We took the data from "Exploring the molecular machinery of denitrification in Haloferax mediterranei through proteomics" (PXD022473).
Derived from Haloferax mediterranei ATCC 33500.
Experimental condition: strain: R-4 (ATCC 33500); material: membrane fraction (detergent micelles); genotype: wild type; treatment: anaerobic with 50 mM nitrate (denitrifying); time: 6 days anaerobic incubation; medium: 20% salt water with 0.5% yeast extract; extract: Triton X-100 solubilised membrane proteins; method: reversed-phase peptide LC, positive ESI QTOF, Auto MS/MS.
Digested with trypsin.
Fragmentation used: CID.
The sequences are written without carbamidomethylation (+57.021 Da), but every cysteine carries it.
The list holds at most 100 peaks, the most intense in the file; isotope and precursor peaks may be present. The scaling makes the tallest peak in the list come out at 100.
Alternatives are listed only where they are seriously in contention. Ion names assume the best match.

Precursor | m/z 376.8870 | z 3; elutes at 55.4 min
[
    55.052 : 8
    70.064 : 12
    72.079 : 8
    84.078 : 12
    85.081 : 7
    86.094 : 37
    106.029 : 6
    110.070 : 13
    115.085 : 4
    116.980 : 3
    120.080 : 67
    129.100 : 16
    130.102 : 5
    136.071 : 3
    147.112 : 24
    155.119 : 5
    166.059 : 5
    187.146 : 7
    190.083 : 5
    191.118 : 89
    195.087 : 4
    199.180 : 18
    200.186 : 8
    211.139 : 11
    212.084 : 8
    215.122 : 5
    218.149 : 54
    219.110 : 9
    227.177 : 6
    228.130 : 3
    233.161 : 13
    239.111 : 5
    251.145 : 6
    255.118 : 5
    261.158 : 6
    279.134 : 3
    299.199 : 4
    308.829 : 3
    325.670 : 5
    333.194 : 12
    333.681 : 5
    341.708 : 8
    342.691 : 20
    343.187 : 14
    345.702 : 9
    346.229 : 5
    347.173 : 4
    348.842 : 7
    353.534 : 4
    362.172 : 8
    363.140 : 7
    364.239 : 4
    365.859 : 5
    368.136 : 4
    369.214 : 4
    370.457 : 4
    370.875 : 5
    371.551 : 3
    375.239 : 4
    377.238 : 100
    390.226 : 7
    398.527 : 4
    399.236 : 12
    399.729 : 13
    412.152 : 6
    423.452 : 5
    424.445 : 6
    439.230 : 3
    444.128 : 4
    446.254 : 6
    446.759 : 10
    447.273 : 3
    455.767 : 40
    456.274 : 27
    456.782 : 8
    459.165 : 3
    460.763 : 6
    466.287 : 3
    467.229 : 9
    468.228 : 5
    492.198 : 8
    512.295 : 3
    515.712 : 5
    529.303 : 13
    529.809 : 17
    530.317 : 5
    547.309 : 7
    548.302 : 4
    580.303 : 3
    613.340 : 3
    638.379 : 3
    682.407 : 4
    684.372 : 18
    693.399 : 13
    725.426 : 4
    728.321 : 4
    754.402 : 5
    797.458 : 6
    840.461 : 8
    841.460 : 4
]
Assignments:
ion	m/z
y1	147.11
y2	218.15
y4	446.25
y5	547.31
y6	684.37
y6++	342.69
y7	797.46
y7++	399.24
y8++	455.77
y9++	529.30
b2	219.11
y1-H2O	129.10
y4-NH3++	215.12
y6-H2O++	333.68
y7-H2O++	390.23
y8-H2O++	446.76
b6-H2O++	333.19
a2	191.12
precursor-H2O+++	370.88
internal LL-CO	199.18
internal LL	227.18
internal HT	239.11
internal FL	261.16
L/I immonium	86.09
H immonium	110.07
F immonium	120.08
y9++ isotope	529.81
Peptide candidates:
1. AFLLHTIDAK (confidence 0.99)
Modifications: none; Formula: C53H85N13O14; Monoisotopic mass: 1127.6339 Da; Matched intensity: 49%; Backbone bonds with an ion: 8 of 9; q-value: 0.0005; Source protein: ABC transporter substrate-binding protein (tppA, I3R0K5); Species: Haloferax mediterranei; Order not shown by the fragments: I7-D8